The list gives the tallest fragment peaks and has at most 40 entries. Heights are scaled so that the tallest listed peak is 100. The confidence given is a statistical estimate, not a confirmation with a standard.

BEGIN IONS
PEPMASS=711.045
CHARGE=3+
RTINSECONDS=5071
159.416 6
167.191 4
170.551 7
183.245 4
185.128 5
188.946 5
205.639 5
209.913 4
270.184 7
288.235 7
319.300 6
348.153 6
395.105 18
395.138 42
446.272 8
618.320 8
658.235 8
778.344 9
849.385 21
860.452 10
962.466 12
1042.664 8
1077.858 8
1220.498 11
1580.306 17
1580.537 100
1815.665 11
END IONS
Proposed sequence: QSVPIPSYLIAIAC(cam)GDLASR (probable, 90%)
Elemental formula: C94H155N25O29S
Theoretical neutral mass: 2130.1143 Da
Matched intensity: 19%
Bonds covered: 6 of 19
Protein's organism: Schistosoma mansoni
Observed mass: 2130.113 Da
Order not shown by the fragments: Q1-P4, I5-A11, G15-D16, L17-R20
Ions assigned: 849.39 -> y8, 962.47 -> y9, 860.45 -> y16 2+, 778.34 -> y7, 446.27 -> y4, 618.32 -> y6

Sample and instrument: Material from Schistosoma mansoni was analysed. Conditions of this sample: material: esophageal fragment of adult worm; time: adult, 45 days after mouse infection. Protease: trypsin. Mass spectrometer used: Q Exactive HF.